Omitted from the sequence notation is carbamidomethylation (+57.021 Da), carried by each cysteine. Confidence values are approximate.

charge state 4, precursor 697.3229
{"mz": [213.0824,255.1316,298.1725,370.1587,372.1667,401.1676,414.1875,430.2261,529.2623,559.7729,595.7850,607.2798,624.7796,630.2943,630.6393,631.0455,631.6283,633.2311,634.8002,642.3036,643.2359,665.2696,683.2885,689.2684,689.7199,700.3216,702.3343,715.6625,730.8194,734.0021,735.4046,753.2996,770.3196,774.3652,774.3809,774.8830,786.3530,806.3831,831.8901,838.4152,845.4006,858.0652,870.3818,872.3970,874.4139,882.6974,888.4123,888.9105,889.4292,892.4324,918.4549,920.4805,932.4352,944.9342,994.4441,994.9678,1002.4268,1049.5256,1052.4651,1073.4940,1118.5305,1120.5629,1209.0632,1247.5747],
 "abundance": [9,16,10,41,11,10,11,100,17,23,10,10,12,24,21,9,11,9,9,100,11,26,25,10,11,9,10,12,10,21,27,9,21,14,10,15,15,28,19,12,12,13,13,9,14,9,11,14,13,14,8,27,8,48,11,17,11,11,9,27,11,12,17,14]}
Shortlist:
  (+26)-IDDPTDSKPEDWDKPEHIPDPDAK, 0.40
Measured neutral mass: 2785.262 Da
Identified fragments:
255.1316 → b2
370.1587 → b3
401.1676 → PTDS internal
430.2261 → y4
529.2623 → PTDSK internal
559.7729 → y10(2+)
630.2943 → y16(3+)
642.3036 → y6
643.2359 → PEDWD internal
665.2696 → b6-H2O
683.2885 → b6
715.6625 → b18(3+)
770.3196 → b7
774.3809 → y13(2+)
774.8830 → y13(2+) isotope
786.3530 → b20(3+)
806.3831 → y21(3+)
831.8901 → y14(2+)
944.9342 → y16(2+)
1118.5305 → y10
1209.0632 → y21(2+)

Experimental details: This one is from Homo sapiens. Sample conditions: material: esophagogastric junction tissue. Digestion of the proteins employed trypsin. Acquired on autoflex.